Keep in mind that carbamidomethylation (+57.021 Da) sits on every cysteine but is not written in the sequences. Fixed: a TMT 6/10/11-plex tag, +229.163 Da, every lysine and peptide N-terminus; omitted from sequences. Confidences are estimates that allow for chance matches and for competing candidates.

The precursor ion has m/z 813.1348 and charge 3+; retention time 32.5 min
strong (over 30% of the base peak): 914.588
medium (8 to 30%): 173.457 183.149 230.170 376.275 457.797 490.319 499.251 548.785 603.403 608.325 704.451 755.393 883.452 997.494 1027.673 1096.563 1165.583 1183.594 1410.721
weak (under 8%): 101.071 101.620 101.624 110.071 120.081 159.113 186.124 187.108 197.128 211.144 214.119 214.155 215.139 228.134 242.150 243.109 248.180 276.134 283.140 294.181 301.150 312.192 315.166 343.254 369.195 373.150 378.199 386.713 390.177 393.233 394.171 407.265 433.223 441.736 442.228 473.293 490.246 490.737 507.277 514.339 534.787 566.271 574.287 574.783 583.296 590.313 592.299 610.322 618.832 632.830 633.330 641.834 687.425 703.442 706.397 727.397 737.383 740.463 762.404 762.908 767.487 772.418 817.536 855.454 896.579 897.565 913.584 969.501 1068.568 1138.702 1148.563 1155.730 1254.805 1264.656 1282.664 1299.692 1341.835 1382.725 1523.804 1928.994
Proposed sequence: YGGTFQNVSVQLPITLNK
P(correct): 99%
Mods: only the fixed ones | Intensity explained: 81% | Backbone bonds with an ion: 16 of 17 | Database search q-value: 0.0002 | Protein match: AP-2 complex subunit alpha-2 (AP2A2, O94973) | Taxon: Homo sapiens | Precursor neutral mass: 2436.383 Da | Residues whose order the peaks leave open: none
Fragment annotation: 101.071 (immonium Q); 120.081 (immonium F); 159.113 (int VS-CO); 183.149 (int LP-CO); 186.124 (int NV-CO); 187.108 (int VS); 197.128 (int IT-H2O); 211.144 (int LP); 214.119 (int NV); 214.155 (int QL-CO); 215.139 (int IT); 228.134 (int VQ); 230.170 (cleaved tag); 242.150 (int QL); 243.109 (int QN); 276.134 (int FQ); 283.140 (int NVS-H2O); 294.181 (int PIT-H2O); 301.150 (int NVS); 312.192 (int PIT); 315.166 (int SVQ); 376.275 (y1); 390.177 (int FQN); 393.233 (b1); 457.797 (y6++); 473.293 (y2-NH3); 490.319 (y2); 507.277 (b3); 514.339 (y7++); 590.313 (b4-H2O); 603.403 (y3); 608.325 (b4); 687.425 (y4-NH3); 704.451 (y4); 727.397 (a5); 737.383 (b5-H2O); 755.393 (b5); 817.536 (y5); 855.454 (a6); 883.452 (b6); 896.579 (y6-H2O); 897.565 (y6-NH3); 914.588 (y6); 969.501 (a7); 997.494 (b7); 1027.673 (y7); 1068.568 (a8); 1096.563 (b8); 1138.702 (y8-NH3); 1155.730 (y8); 1165.583 (b9-H2O); 1183.594 (b9); 1254.805 (y9); 1264.656 (b10-H2O); 1282.664 (b10); 1341.835 (y10); 1382.725 (a11); 1410.721 (b11); 1523.804 (b12)

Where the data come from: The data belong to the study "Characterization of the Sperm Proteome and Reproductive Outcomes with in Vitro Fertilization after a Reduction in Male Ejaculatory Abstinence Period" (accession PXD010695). The sample under study is from Homo sapiens. Sample details: material: sperm from semen; clinical group: normal. Proteolysis was carried out with trypsin. MS instrument: Orbitrap Fusion | fragmentation: HCD.